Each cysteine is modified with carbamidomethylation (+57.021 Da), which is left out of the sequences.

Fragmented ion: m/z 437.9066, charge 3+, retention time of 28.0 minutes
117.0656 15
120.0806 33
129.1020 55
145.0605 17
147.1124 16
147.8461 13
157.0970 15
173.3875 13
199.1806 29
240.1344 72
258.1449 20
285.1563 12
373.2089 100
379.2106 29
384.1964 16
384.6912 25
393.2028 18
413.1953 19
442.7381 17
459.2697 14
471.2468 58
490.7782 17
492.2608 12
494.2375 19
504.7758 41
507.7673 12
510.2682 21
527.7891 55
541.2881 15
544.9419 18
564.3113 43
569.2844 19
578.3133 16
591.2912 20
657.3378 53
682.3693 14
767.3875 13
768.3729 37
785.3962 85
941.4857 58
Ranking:
#1 GSLLGVQFHPEK (0.99)
PTMs: none | Precursor mass error: -0.2 ppm | Bonds covered: 9 of 11 | From protein: Imidazole glycerol phosphate synthase subunit HisH (hisH, A0A0D8FUL6) | Position in protein: 172-183 | Protein's organism: Ferrimicrobium acidiphilum | Measured neutral mass: 1310.698 Da | Residues whose order the peaks leave open: G1-S2, P10-E11
Ion assignments:
117.0656 15 a(2)
120.0806 33 imm. F
129.1020 55 y(1)-H2O
145.0605 17 b(2)
147.1124 16 y(1)
147.8461 13 ?
157.0970 15 int GV
173.3875 13 ?
199.1806 29 ?
240.1344 72 b(3)-H2O
258.1449 20 b(3)
285.1563 12 int GVQ
373.2089 100 y(3)
379.2106 29 ?
384.1964 16 y(6)-H2O++
384.6912 25 y(6)-NH3++
393.2028 18 y(6)++
413.1953 19 int QFH
442.7381 17 y(7)++
459.2697 14 ?
471.2468 58 y(8)++
490.7782 17 ?
492.2608 12 y(4)-H2O
494.2375 19 ?
504.7758 41 ?
507.7673 12 ?
510.2682 21 y(4)
527.7891 55 y(9)++
541.2881 15 ?
544.9419 18 ?
564.3113 43 ?
569.2844 19 ?
578.3133 16 ?
591.2912 20 ?
657.3378 53 y(5)
682.3693 14 ?
767.3875 13 y(6)-H2O
768.3729 37 y(6)-NH3
785.3962 85 y(6)
941.4857 58 y(8)

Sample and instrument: This sample is of Ferrimicrobium acidiphilum DSM 19497 origin. Experimental condition: run type: fraction series; strain: DSM 19497; material: cells; fraction: basic reverse phase fraction 11. The digest was prepared with trypsin. The instrument in this experiment was Orbitrap Fusion; ions were fragmented by HCD.